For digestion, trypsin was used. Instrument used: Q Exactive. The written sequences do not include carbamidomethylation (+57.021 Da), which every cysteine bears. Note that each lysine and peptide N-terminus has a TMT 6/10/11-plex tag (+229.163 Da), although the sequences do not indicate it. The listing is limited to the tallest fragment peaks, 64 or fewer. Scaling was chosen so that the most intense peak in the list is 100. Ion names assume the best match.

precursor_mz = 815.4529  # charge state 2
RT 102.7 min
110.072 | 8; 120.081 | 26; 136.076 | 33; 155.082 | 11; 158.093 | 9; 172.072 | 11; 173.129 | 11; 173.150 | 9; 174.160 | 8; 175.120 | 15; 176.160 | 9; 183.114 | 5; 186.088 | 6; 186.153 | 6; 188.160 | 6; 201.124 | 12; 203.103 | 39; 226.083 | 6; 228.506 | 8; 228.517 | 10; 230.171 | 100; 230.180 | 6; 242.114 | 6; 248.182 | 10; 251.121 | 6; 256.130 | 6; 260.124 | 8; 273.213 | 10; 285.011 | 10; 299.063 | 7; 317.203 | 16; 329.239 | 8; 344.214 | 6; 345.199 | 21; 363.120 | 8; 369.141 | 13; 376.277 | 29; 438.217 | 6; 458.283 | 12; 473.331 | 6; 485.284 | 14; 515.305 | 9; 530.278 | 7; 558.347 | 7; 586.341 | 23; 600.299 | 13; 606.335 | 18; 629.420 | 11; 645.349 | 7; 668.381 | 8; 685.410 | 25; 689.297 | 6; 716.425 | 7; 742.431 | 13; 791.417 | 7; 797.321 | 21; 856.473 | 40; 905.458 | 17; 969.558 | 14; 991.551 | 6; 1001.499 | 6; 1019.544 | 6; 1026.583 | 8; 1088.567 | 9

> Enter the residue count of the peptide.
The peptide is 15 residues long.

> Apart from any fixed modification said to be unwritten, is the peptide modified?
No, nothing to report.

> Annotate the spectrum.
230.17: whole tag
856.47: b7
685.41: b5
586.34: b4
969.56: b8
742.43: b6
201.12: y2-18
458.28: b2
515.31: b3
1026.58: b9
329.24: b1
558.35: a4

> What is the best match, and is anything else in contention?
{"VEGAVGNLGNAVTVT": "almost certain"}

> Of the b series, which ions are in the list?
b1, b2, b3, b4, b5, b6, b7, b8 and b9.

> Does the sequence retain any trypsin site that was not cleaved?
No, none.

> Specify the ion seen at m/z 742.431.
The ion b6 accounts for m/z 742.431: the first 6 residues (VEGAVG), charge 1+.

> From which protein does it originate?
Large ribosomal subunit protein eL22A (RPL22A, P05749), residues 43 to 57.